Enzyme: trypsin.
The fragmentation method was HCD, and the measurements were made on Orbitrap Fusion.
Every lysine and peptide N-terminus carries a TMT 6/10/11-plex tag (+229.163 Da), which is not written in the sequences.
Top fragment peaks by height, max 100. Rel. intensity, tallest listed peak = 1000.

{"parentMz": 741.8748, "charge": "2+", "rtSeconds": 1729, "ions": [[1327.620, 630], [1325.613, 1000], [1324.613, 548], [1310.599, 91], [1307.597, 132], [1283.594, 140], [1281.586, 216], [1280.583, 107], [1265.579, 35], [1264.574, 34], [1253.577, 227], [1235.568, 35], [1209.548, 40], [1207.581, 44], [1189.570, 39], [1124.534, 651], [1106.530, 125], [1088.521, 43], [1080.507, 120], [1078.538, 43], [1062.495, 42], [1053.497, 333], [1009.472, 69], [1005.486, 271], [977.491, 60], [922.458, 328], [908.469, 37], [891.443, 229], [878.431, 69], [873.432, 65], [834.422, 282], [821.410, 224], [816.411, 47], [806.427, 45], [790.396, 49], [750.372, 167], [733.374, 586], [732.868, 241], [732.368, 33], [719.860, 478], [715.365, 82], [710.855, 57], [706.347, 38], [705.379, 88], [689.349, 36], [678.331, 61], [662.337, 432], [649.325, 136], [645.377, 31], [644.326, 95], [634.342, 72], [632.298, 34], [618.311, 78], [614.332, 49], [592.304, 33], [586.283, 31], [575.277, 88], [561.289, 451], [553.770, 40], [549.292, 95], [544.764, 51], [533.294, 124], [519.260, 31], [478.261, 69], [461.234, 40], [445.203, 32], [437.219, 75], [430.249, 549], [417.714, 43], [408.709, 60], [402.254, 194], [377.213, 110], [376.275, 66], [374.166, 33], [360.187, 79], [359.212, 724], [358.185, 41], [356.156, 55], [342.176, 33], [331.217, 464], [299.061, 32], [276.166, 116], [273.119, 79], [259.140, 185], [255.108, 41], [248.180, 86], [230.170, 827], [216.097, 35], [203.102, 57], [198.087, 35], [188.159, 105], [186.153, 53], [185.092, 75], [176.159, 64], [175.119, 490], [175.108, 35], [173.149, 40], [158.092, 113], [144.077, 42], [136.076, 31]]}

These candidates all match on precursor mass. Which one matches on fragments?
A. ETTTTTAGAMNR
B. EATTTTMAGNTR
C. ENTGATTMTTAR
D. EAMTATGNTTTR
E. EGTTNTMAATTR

D
Ion matches (b and y): 4 for A, 7 for B, 3 for C, 21 for D and 8 for E.

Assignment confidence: confident
Labelled peaks: 158.092: y1-NH3 | 175.108: internal TT-CO | 175.119: y1 | 185.092: internal TT-H2O | 198.087: internal NT-H2O | 203.102: internal TT | 216.097: internal NT | 230.170: whole tag | 255.108: internal TGN-H2O | 259.140: y2-NH3 | 273.119: internal TGN | 276.166: y2 | 331.217: a1 | 359.212: b1 | 360.187: y3-NH3 | 374.166: internal TGNT | 377.213: y3 | 402.254: a2 | 430.249: b2 | 461.234: y4-NH3 | 478.261: y4 | 533.294: a3 | 553.770: y11-H2O^2 | 561.289: b3 | 575.277: y5-NH3 | 592.304: y5 | 632.298: y6-NH3 | 634.342: a4 | 644.326: b4-H2O | 649.325: y6 | 662.337: b4 | 705.379: a5 | 715.365: b5-H2O | 732.368: y7-H2O | 732.868: precursor-H2O^2 | 733.374: b5 | 750.372: y7 | 806.427: a6 | 816.411: b6-H2O | 821.410: y8 | 834.422: b6 | 873.432: b7-H2O | 891.443: b7 | 922.458: y9 | 977.491: a8 | 1005.486: b8 | 1053.497: y10 | 1078.538: a9 | 1088.521: b9-H2O | 1106.530: b9 | 1124.534: y11 | 1189.570: b10-H2O | 1207.581: b10